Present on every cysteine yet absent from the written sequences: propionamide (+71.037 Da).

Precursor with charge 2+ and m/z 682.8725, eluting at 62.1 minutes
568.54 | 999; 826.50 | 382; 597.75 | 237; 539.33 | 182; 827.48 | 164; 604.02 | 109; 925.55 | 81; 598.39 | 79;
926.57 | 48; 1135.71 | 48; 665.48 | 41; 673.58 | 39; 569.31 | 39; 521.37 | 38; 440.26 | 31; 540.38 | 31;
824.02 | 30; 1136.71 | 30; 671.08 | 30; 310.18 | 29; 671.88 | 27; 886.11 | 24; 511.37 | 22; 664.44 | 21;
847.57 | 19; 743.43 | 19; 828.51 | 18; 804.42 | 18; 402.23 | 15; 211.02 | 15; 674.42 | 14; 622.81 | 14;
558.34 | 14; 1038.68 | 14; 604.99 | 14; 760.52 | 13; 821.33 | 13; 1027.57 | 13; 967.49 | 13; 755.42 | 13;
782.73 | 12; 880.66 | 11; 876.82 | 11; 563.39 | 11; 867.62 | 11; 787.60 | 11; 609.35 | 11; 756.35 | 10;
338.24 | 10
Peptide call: TGAPIVPMFIYR
Posterior probability: 0.99
Modifications: none | Elemental formula: C65H101N15O15S | Monoisotopic mass: 1363.7322 Da | Error: -1.3 ppm | Share of listed intensity explained: 74% | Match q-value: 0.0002 | Precursor neutral mass: 1363.730 Da | Order not shown by the fragments: T1-G2, P4-I5, P7-M8, F9-I10, Y11-R12
Annotated peaks:
mz,ion
338.24,y(2) +YR
598.39,y(4) +FI
826.50,y(6) +PM
925.55,y(7) +V
1135.71,y(9) +PI
568.54,y(9)^2
604.02,y(10)^2 +A
440.26,b(5)
539.33,b(6) +V
1027.57,b(10)
310.18,b(4)-NH3
521.37,b(6)-H2O
511.37,a(6)
540.38,b(6) M+1
827.48,y(6) M+1
926.57,y(7) M+1
1136.71,y(9) M+1

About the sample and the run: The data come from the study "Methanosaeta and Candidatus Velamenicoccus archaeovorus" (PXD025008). Digestion enzyme: trypsin. Mass spectrometer LTQ Orbitrap Velos, fragmentation CID. Fragments were measured at unit resolution, so match them within 0.5 m/z.